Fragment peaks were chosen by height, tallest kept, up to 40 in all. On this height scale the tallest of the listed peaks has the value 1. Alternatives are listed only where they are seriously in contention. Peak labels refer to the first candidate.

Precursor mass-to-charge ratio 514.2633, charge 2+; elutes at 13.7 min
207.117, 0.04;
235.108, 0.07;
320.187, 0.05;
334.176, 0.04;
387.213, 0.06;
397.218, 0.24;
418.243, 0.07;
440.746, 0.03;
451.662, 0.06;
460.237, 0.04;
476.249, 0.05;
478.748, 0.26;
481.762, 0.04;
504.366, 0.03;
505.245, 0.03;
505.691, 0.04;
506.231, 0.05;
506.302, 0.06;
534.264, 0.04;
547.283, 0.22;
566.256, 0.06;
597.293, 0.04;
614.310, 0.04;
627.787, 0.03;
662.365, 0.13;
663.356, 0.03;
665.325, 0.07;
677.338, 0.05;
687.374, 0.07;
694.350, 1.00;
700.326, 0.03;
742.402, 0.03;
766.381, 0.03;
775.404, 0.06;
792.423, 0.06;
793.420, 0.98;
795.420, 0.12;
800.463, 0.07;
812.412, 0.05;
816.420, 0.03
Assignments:
- 418.24: y3 +RDK
- 547.28: y4 +E
- 694.35: y5 +F
- 793.42: y6 +V
- 397.22: y6++
- 478.75: y7++ +Y
- 235.11: b2 +AY
- 334.18: b3 +V
- 766.38: b6 +FER
- 677.34: y5-NH3
- 775.40: y6-H2O
- 207.12: a2
Candidate: AYVFERDK (prob. 0.99)
Calculated mass: 1026.5134 Da; Explained intensity: 68%; Cleavages seen: 6 of 7; Protein: SCARB2 protein (SCARB2, A6QQP4); Species: Bos taurus; Measured neutral mass: 1026.512 Da; Order taken from the database: D7-K8

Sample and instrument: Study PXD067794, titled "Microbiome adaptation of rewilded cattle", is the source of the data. Sample origin: Bos taurus. Experimental condition: material: feces; setting: rewilded free-ranging herd, forest and coastal foraging; extract: microbial cell protein, in-gel tryptic digest. The enzyme used for digestion was trypsin. Instrument used: timsTOF Pro.